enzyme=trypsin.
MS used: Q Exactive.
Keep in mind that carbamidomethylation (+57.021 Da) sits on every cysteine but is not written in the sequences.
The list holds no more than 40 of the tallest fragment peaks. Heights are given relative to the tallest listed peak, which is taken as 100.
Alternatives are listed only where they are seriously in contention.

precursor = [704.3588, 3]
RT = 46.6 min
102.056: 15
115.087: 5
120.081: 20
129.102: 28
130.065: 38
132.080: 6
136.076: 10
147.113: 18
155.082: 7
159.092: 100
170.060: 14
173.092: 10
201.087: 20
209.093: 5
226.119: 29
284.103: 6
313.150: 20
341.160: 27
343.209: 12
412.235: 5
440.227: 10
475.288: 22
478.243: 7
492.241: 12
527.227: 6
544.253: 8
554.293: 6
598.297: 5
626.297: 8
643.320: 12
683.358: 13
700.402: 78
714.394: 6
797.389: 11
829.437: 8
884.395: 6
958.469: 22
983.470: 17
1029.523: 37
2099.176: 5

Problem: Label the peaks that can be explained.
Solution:
147.113 → y1
475.288 → y4
700.402 → y6
829.437 → y7
958.469 → y8
1029.523 → y9
544.253 → b4
643.320 → b5
797.389 → b7
983.470 → b8
492.241 → b8++
129.102 → y1-H2O
284.103 → b2-NH3
527.227 → b4-NH3
626.297 → b5-NH3
155.082 → internal PG
173.092 → internal AE-CO
201.087 → internal AE
226.119 → internal PQ
313.150 → internal PQS
341.160 → internal PGW
440.227 → internal VPGW
554.293 → internal PQSLQ
102.056 → Imm-E
159.092 → Imm-W

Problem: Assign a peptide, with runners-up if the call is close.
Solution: WNKDVPGWVAEEPQSLQK
ID confidence: confident, 99%
Could also be: none found

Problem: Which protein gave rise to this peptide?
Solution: Lipoprotein (TPE_2711, S6A292, Treponema pedis), residues 49 to 66.

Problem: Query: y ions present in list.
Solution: y1, y4, y6, y7, y8 and y9.